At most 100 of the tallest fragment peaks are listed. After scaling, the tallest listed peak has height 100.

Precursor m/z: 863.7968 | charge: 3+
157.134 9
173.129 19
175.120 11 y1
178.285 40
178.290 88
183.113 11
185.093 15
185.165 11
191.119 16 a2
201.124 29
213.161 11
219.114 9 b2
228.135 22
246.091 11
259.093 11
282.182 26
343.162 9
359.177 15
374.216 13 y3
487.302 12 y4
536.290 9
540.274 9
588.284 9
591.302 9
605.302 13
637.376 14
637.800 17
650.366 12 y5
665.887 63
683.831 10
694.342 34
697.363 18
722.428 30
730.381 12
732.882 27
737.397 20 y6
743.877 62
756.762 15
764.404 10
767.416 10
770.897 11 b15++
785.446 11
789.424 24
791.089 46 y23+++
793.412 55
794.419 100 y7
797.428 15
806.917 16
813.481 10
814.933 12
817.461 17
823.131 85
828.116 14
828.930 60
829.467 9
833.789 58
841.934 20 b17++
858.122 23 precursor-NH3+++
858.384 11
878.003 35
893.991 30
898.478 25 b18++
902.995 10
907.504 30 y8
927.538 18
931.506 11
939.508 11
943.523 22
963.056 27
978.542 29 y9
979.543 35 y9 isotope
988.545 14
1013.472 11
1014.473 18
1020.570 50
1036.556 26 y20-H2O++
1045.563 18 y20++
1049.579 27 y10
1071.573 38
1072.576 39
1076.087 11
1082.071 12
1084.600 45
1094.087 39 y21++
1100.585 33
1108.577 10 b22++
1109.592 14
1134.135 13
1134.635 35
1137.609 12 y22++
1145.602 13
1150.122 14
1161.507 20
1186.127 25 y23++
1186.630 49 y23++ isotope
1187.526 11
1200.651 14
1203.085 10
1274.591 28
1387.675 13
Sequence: FAPSPSGELHFGSLIAALGSYLQAR [0.90]
Elemental formula: C119H181N31O34
Calculated monoisotopic mass: 2588.3387 Da
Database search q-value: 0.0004
Residues the ladder does not order: F1-A2, S6-I15, Q23-A24

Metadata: The sample originates from Escherichia coli. Conditions of this sample: fraction: peptide SEC fraction 7. Proteolysis: trypsin. Tandem mass spectra were obtained on Orbitrap Fusion Lumos by means of HCD fragmentation.